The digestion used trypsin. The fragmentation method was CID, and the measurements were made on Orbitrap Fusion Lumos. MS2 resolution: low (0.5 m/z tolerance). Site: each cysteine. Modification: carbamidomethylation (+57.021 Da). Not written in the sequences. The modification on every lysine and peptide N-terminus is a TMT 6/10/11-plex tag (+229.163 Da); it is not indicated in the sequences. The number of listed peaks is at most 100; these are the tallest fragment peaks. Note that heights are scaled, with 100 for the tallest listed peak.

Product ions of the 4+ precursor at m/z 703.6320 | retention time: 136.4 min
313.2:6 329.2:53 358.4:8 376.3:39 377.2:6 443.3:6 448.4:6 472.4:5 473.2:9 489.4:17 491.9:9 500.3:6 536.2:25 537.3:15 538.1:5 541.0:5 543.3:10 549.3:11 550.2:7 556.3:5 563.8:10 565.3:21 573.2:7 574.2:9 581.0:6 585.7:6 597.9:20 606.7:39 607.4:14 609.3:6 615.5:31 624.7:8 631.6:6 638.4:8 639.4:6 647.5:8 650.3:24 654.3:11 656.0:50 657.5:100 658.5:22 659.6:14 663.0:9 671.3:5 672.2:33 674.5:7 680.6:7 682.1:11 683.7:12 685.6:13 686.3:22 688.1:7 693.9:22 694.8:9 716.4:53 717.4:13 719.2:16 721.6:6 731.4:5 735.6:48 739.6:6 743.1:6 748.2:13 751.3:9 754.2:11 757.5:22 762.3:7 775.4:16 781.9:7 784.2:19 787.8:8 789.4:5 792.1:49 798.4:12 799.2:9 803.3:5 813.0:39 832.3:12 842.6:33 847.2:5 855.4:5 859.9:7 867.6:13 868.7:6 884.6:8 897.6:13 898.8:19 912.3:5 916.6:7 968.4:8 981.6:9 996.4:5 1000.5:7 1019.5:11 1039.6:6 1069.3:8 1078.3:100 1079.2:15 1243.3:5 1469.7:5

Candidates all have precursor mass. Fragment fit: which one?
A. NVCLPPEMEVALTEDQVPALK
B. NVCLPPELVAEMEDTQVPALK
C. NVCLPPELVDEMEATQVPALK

Which one? A, NVCLPPEMEVALTEDQVPALK. Matched b and y ions: 15 for A, 12 for B and 11 for C.

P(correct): 99%
Matched peaks:
- y4++, 329.2
- y1-H2O, 358.4
- y1, 376.3
- y1 iso1, 377.2
- b2, 443.3
- y2-NH3, 472.4
- y2, 489.4
- y7++, 500.3
- y9++, 615.5
- y4, 657.5
- y4 iso1, 658.5
- y10-H2O++, 663.0
- y10++, 672.2
- b4, 716.4
- b4 iso1, 717.4
- b11++, 735.6
- b12++, 792.1
- b13++, 842.6
- y6-NH3, 867.6
- y6-NH3 iso1, 868.7
- y6, 884.6
- y7-H2O, 981.6
- b16-H2O++, 1019.5
- b7, 1039.6
- b17++, 1078.3
- b11, 1469.7